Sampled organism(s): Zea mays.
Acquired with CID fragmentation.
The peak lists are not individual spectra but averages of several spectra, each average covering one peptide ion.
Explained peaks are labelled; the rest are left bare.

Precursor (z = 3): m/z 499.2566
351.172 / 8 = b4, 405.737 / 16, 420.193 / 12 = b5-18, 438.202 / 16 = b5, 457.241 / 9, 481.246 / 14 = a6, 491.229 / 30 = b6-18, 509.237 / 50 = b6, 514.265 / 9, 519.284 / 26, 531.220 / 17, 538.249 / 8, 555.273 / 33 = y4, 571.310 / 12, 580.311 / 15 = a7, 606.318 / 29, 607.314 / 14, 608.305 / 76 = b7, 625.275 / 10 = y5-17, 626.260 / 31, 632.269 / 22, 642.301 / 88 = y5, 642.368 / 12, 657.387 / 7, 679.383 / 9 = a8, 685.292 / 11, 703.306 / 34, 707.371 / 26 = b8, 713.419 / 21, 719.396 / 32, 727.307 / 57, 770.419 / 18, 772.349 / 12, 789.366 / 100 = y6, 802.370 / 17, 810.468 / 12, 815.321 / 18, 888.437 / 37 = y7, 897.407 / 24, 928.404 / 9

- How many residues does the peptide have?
  The peptide has 14 residues.

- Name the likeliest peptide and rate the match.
  HAAASAVVFSGWHR
Probability: 0.99

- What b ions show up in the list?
  b4, b5, b6, b7 and b8.